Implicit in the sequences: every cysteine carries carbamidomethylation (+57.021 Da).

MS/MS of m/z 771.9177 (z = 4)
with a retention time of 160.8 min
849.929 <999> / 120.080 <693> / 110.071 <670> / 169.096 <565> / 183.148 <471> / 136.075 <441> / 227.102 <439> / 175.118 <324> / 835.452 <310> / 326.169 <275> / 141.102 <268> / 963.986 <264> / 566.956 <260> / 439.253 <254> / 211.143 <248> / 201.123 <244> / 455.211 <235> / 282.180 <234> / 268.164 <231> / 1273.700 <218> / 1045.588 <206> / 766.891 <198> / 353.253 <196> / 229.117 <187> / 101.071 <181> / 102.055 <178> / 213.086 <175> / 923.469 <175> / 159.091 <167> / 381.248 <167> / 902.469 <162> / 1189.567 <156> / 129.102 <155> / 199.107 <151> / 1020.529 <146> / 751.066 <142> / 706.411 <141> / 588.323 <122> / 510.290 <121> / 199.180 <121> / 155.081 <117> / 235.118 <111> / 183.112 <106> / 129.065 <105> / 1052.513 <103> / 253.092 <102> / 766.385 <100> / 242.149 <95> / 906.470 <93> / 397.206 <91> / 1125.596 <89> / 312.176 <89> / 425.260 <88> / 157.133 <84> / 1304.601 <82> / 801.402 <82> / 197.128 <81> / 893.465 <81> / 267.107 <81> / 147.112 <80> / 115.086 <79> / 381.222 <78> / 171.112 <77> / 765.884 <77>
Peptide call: IGPLPEVEPLLDLPAIIDHESTFYIHR
Confidence in the match: confident
Lower-ranked matches: n/a
Modifications: none
Elemental formula: C144H222N34O41
Monoisotopic mass: 3083.6332 Da
Observed mass: 3083.642 Da
Stretches of unproven order: I1-G2, P5-V7, P9-L10, S21-F23
Annotated peaks:
- 102.055: imm. E
- 110.071: imm. H
- 120.080: imm. F
- 136.075: imm. Y
- 141.102: int(PA-CO)
- 155.081: int(GP)
- 169.096: int(PA)
- 171.112: b2
- 175.118: y1
- 183.148: int(PL-CO)
- 199.107: int(PE-CO)
- 201.123: int(EV-CO)
- 211.143: int(PL)
- 227.102: int(PE)
- 229.117: int(EV)
- 253.092: int(DH)
- 267.107: int(HE)
- 268.164: b3
- 282.180: int(LPA)
- 312.176: y2
- 326.169: int(PEV)
- 353.253: a4
- 381.248: b4
- 397.206: int(DLPA)
- 425.260: y3
- 439.253: int(LPEV)
- 455.211: int(PEVE)
- 510.290: int(PAIID)
- 566.956: y14 3+
- 588.323: y4
- 706.411: b7
- 765.884: y12 2+
- 766.385: y12 2+ M+1
- 801.402: y13 2+
- 835.452: b8
- 849.929: y14 2+
- 906.470: y15 2+
- 923.469: y7
- 963.986: y16 2+
- 1020.529: y17 2+
- 1045.588: b10
- 1052.513: y8
- 1125.596: y19 2+
- 1189.567: y9
- 1273.700: b12
- 1304.601: y10

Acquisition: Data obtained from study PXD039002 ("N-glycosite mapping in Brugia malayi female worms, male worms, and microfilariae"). Species sampled: Brugia malayi. Sample details: material: microfilariae; time: microfilariae; treatment: PNGase F deglycosylation in 18O water; extract: total tryptic peptides (no enrichment). Digested with trypsin. Acquired on Q Exactive with HCD.